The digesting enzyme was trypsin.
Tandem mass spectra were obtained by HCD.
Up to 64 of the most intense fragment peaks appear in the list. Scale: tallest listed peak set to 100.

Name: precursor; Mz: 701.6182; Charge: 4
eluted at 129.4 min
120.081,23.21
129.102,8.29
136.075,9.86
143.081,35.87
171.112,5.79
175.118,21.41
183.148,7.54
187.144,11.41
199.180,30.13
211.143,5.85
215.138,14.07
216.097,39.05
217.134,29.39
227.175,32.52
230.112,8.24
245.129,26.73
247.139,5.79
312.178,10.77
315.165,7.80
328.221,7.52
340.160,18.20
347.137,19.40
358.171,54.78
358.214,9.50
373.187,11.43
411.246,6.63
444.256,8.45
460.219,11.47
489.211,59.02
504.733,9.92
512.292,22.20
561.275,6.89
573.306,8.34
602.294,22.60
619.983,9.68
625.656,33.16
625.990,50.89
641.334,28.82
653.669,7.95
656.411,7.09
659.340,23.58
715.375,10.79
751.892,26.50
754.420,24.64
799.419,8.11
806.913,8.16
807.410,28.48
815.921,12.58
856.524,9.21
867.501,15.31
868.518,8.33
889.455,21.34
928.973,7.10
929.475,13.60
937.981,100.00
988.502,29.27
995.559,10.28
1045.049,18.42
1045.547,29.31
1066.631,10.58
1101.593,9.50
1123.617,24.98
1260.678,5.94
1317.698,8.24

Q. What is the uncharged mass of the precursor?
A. The m/z less the proton mass (1.00728), all multiplied by 4, is 2802.444 Da.

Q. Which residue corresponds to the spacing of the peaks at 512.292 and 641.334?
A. Between the peaks lies a gap of 129.042, matching glutamate (E), for which the residue mass is 129.043.

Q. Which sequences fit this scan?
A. [+43.0058]-VSQMLILTPFQGQGHGAQLLETVHR
Est. probability: 0.99
Also possible: nothing close

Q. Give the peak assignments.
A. 175.118 (y1), 312.178 (y2), 411.246 (y3), 512.292 (y4), 641.334 (y5), 754.420 (y6), 867.501 (y7), 995.559 (y8), 1123.617 (y10), 1260.678 (y11), 1317.698 (y12), 751.892 (y14^2), 815.921 (y15^2), 889.455 (y16^2), 937.981 (y17^2), 625.656 (y17^3), 988.502 (y18^2), 659.340 (y18^3), 1045.049 (y19^2), 1101.593 (y20^2), 143.081 (b1), 230.112 (b2), 358.171 (b3), 489.211 (b4), 602.294 (b5), 715.375 (b6), 806.913 (y15-H2O^2), 807.410 (y15-NH3^2), 928.973 (y17-H2O^2), 929.475 (y17-NH3^2), 340.160 (b3-H2O), 187.144 (int(LT-CO)), 199.180 (int(LI-CO)), 215.138 (int(LT)), 216.097 (int(SQ)), 217.134 (int(ML-CO)), 227.175 (int(LI)), 245.129 (int(ML)), 328.221 (int(ILT)), 347.137 (int(SQM)), 358.214 (int(MLI)), 373.187 (int(QML)), 460.219 (int(SQML)), 120.081 (F immonium), 625.990 (y17^3 13C), 1045.547 (y19^2 13C)

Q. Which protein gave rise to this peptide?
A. Histone acetyltransferase type B catalytic subunit (HAT1, O14929), residues 238 to 262.

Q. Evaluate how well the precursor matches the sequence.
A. Error -5.8 ppm vs. calculated m/z 701.6223.

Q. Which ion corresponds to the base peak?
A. m/z 937.981: y17^2, the last 17 residues (PFQGQGHGAQLLETVHR), charge 2+.